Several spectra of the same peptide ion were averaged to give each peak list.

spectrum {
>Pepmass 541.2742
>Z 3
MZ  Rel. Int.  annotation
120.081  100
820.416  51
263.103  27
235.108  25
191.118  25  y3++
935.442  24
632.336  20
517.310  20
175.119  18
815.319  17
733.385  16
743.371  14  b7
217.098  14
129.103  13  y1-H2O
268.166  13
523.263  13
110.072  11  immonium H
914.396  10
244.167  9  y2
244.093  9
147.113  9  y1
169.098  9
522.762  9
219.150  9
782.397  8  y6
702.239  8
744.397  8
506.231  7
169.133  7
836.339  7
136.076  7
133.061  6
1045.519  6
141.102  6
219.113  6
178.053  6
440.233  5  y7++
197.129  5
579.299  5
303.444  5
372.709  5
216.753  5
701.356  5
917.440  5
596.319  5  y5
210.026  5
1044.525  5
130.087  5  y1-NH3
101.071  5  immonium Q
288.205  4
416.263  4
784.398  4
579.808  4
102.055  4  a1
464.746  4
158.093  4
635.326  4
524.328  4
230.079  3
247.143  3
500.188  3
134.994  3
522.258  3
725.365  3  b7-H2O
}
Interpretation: EGREITGPWQSHPK
Reliability: highly likely
Mods: none | Share of listed intensity explained: 17%

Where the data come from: Sampled organism(s): Escherichia coli. Fragmentation | HCD.